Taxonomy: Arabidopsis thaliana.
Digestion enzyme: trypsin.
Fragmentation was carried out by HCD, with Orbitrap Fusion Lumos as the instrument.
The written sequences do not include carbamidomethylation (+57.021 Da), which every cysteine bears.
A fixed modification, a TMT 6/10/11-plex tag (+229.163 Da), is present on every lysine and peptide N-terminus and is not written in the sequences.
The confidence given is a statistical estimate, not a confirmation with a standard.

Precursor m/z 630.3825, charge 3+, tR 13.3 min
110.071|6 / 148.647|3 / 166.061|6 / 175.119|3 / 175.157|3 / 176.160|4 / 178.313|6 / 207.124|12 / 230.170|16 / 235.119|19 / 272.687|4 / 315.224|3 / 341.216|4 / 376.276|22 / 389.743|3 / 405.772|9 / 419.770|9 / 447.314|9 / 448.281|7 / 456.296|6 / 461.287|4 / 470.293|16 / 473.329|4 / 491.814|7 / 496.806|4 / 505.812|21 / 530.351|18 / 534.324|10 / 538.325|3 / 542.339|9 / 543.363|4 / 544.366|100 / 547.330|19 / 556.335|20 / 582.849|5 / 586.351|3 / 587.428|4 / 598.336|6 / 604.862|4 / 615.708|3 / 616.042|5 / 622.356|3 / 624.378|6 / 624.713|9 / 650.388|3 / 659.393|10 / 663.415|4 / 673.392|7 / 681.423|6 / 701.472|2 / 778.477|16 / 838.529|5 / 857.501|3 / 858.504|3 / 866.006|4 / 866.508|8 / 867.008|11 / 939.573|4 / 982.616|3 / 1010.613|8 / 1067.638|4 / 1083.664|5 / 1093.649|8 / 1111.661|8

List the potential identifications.
  KGGHTATPHPAK (secure)

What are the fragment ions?
544.366,y3
376.276,y1
505.812,b6++
556.335,b7++
547.330,b7-H2O++
235.119,PH internal
230.170,cleaved tag
778.477,y5
470.293,b5++
207.124,PH-CO internal
447.314,y2
419.770,b4++
624.713,parent-NH3+++
1111.661,b7
1010.613,b6
1093.649,b7-H2O
673.392,b9++
624.378,parent-H2O+++
681.423,y4
110.071,imm(H)
1083.664,a7
838.529,b4
272.687,y3++
341.216,y4++
461.287,b5-H2O++
604.862,b8++
939.573,b5
663.415,y4-H2O
587.428,b1
496.806,b6-H2O++
389.743,y5++
982.616,a6
701.472,b3

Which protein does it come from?
Histone deacetylase HDT2 (HDT2, Q56WH4), residues 243 to 254 (not unique: other genes encoding it, 3).

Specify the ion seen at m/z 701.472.
m/z 701.472 is labelled b3, which refers to the first 3 residues (KGG), charge 1+.